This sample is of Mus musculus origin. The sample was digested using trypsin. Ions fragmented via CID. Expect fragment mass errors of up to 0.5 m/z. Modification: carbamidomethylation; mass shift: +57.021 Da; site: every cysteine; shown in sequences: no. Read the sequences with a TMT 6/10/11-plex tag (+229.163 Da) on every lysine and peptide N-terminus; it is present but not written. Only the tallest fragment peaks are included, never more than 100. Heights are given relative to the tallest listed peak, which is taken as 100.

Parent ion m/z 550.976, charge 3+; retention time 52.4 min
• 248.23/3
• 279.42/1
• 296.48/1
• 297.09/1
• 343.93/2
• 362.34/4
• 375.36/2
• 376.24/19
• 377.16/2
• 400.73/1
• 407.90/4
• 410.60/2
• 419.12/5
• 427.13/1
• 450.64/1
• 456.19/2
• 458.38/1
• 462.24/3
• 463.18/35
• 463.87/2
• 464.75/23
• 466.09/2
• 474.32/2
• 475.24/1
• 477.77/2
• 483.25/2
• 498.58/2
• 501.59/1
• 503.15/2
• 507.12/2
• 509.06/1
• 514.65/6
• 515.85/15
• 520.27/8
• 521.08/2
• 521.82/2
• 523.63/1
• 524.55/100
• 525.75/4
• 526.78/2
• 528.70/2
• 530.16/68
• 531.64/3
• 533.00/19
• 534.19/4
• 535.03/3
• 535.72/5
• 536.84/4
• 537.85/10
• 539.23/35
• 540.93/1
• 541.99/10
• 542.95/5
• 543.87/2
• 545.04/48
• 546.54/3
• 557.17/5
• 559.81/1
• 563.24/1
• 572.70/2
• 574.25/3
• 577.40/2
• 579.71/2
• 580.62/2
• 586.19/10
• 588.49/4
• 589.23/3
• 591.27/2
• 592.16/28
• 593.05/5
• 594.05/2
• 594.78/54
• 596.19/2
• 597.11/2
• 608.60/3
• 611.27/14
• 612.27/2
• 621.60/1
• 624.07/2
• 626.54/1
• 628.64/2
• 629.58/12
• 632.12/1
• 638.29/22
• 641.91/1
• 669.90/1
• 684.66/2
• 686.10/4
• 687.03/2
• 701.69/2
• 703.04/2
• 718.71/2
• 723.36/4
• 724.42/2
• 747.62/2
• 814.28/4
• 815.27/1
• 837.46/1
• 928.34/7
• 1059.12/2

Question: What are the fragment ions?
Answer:
b7 2+ 530.16
b8 2+ 594.78
precursor-H2O 3+ 545.04
b3-H2O 539.23
y2 463.18
y3 592.16
b6 2+ 464.75
b9 2+ 638.29
y1 376.24
b9-H2O 2+ or b9-NH3 2+ 629.58
b8-H2O 2+ or b8-NH3 2+ 586.19
b6 928.34
y5 2+ 419.12
y3 iso1 593.05
b3 557.17
b5 814.28
y4 723.36
y3-H2O 574.25
y6 2+ 483.25
y1 iso1 377.16
y4 iso1 724.42
b5 iso1 815.27

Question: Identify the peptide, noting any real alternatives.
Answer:
1. TLLEQNMESK (99%)

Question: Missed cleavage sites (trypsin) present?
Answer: Zero.

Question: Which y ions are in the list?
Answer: y1, y2, y3, y4, y5 and y6.